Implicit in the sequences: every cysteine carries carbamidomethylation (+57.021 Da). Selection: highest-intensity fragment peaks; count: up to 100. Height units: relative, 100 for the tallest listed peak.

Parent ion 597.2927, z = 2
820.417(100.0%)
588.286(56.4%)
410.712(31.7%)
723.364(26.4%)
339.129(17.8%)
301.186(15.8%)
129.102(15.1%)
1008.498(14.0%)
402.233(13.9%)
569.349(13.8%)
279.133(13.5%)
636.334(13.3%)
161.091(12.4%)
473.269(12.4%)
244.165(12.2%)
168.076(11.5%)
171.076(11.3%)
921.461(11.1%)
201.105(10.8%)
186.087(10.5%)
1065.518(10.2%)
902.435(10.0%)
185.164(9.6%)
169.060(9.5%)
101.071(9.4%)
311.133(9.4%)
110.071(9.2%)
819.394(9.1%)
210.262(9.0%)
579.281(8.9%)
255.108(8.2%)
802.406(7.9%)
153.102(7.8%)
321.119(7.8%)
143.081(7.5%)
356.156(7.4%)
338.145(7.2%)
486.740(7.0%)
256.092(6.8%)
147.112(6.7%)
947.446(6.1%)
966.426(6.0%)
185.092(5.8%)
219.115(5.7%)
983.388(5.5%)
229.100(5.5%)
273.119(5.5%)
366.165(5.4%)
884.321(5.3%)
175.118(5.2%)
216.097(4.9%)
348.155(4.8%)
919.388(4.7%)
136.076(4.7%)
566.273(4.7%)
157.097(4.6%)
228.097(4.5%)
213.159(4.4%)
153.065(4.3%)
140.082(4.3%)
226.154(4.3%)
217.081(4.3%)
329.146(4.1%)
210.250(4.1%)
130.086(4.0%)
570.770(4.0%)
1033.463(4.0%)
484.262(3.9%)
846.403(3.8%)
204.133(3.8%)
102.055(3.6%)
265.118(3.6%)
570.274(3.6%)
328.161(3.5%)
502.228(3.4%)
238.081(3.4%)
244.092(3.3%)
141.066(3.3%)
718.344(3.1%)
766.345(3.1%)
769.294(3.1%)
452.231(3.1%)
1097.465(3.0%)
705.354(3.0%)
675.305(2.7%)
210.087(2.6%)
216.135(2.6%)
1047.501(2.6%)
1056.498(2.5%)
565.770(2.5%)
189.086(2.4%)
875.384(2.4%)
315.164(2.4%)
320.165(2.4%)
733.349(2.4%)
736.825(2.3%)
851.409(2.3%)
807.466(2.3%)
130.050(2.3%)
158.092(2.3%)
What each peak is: 147.112 -> y1 +K; 244.165 -> y2 +P; 301.186 -> y3 +G; 402.233 -> y4 +T; 473.269 -> y5 +A; 636.334 -> y6 +Y; 723.364 -> y7 +S; 820.417 -> y8 +P; 410.712 -> y8++; 921.461 -> y9 +T; 1008.498 -> y10 +S; 1065.518 -> y11 +G; 186.087 -> b2 +QG; 273.119 -> b3 +S; 129.102 -> y1-H2O; 130.086 -> y1-NH3; 226.154 -> y2-H2O; 705.354 -> y7-H2O; 802.406 -> y8-H2O; 452.231 -> y9-H2O++; 1047.501 -> y11-H2O; 168.076 -> b2-H2O; 169.060 -> b2-NH3; 255.108 -> b3-H2O; 256.092 -> b3-NH3; 356.156 -> b4-H2O; 875.384 -> b9-H2O; 101.071 -> a1; 158.092 -> a2; 588.286 -> parent-H2O++; 157.097 -> int. PS-CO; 161.091 -> int. ST-CO; 171.076 -> int. ST-H2O; 185.092 -> int. PS; 189.086 -> int. ST; 348.155 -> int. PSY; 136.076 -> imm(Y)
Best match: QGSTPSYATGPK - firm, 99%
PTMs: none
Monoisotopic mass: 1192.5724 Da
Mass error: -1.3 ppm
Intensity explained: 59%
Backbone bonds with an ion: 11 of 11
Measured neutral mass: 1192.571 Da
Order not fixed by the main ion series: none

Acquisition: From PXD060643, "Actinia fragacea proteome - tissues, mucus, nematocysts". The biological source of the sample is Actinia fragacea. The proteins underwent trypsin digestion. Acquired on Q Exactive HF.